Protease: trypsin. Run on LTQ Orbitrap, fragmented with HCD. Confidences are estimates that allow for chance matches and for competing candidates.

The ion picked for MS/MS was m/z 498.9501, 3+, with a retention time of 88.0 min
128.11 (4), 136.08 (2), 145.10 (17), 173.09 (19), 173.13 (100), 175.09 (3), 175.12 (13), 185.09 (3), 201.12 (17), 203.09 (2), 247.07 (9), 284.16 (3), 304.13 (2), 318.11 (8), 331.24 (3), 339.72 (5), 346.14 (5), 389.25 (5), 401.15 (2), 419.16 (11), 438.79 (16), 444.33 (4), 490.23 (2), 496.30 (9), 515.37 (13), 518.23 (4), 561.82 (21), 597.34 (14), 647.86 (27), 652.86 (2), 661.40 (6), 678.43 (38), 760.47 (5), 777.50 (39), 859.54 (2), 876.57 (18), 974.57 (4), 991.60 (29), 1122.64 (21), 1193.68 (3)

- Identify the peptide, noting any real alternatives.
  TVTAMDVVYALK(+28.03)R (fairly confident)

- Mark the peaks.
  136.08 (immonium Y), 145.10 (int(TA-CO)), 173.09 (int(TA)), 173.13 (a2), 175.09 (int(AM-CO)), 175.12 (y1), 201.12 (b2), 203.09 (int(AM)), 247.07 (int(MD)), 284.16 (b3-H2O), 304.13 (int(TAM)), 318.11 (int(AMD)), 331.24 (y2), 339.72 (y5²⁺), 346.14 (int(MDV)), 389.25 (y6²⁺), 419.16 (int(TAMD)), 438.79 (y7²⁺), 444.33 (y3), 496.30 (y8²⁺), 515.37 (y4), 561.82 (y9²⁺), 597.34 (y10²⁺), 647.86 (y11²⁺), 661.40 (y5-NH3), 678.43 (y5), 760.47 (y6-NH3), 777.50 (y6), 859.54 (y7-NH3), 876.57 (y7), 974.57 (y8-NH3), 991.60 (y8), 1122.64 (y9), 1193.68 (y10)

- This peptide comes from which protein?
  Histone H4 (H4c1, P62806), residues 81 to 93; it is shared, with other genes numbering 1.

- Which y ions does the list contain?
  y1, y2, y3, y4, y5, y6, y7, y8, y9, y10 and y11.

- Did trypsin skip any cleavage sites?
  Zero missed sites.